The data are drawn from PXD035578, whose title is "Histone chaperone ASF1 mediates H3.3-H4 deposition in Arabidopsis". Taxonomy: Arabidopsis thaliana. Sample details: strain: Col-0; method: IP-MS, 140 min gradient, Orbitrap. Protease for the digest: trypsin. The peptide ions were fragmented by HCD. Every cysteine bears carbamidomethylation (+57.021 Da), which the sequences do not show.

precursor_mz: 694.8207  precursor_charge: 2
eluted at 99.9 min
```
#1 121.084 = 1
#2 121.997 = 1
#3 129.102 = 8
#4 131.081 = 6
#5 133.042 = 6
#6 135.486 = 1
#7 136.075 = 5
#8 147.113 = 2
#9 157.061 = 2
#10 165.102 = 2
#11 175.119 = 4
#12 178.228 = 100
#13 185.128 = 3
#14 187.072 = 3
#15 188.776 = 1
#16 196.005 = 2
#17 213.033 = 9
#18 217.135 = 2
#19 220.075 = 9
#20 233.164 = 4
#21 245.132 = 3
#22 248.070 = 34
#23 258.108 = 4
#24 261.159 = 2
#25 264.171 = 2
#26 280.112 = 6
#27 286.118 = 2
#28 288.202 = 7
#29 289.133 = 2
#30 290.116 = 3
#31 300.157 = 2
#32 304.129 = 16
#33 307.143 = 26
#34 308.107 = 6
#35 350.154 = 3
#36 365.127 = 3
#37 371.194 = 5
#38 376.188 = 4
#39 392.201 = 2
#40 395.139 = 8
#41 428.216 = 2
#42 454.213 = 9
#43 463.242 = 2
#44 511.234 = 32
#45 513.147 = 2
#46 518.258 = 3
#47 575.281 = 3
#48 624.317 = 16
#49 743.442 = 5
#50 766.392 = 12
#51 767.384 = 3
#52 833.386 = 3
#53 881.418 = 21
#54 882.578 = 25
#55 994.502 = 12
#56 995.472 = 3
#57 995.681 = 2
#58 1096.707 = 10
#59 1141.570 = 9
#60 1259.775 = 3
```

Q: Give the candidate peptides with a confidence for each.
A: SCFLDAAIGFCK - 0.99

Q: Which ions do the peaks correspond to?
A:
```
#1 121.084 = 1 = unassigned
#2 121.997 = 1 = unassigned
#3 129.102 = 8 = y1-H2O
#4 131.081 = 6 = unassigned
#5 133.042 = 6 = C(cam) immonium
#6 135.486 = 1 = unassigned
#7 136.075 = 5 = unassigned
#8 147.113 = 2 = y1
#9 157.061 = 2 = unassigned
#10 165.102 = 2 = unassigned
#11 175.119 = 4 = unassigned
#12 178.228 = 100 = unassigned
#13 185.128 = 3 = unassigned
#14 187.072 = 3 = unassigned
#15 188.776 = 1 = unassigned
#16 196.005 = 2 = unassigned
#17 213.033 = 9 = unassigned
#18 217.135 = 2 = unassigned
#19 220.075 = 9 = a2
#20 233.164 = 4 = unassigned
#21 245.132 = 3 = unassigned
#22 248.070 = 34 = b2
#23 258.108 = 4 = internal DAA
#24 261.159 = 2 = unassigned
#25 264.171 = 2 = unassigned
#26 280.112 = 6 = unassigned
#27 286.118 = 2 = unassigned
#28 288.202 = 7 = unassigned
#29 289.133 = 2 = y2-H2O
#30 290.116 = 3 = y2-NH3
#31 300.157 = 2 = internal LDA
#32 304.129 = 16 = unassigned
#33 307.143 = 26 = y2
#34 308.107 = 6 = unassigned
#35 350.154 = 3 = unassigned
#36 365.127 = 3 = internal GFC
#37 371.194 = 5 = internal LDAA
#38 376.188 = 4 = internal FLD
#39 392.201 = 2 = unassigned
#40 395.139 = 8 = b3
#41 428.216 = 2 = unassigned
#42 454.213 = 9 = y3
#43 463.242 = 2 = unassigned
#44 511.234 = 32 = y4
#45 513.147 = 2 = unassigned
#46 518.258 = 3 = unassigned
#47 575.281 = 3 = unassigned
#48 624.317 = 16 = y5
#49 743.442 = 5 = unassigned
#50 766.392 = 12 = y7
#51 767.384 = 3 = unassigned
#52 833.386 = 3 = unassigned
#53 881.418 = 21 = y8
#54 882.578 = 25 = unassigned
#55 994.502 = 12 = y9
#56 995.472 = 3 = unassigned
#57 995.681 = 2 = unassigned
#58 1096.707 = 10 = unassigned
#59 1141.570 = 9 = y10
#60 1259.775 = 3 = unassigned
```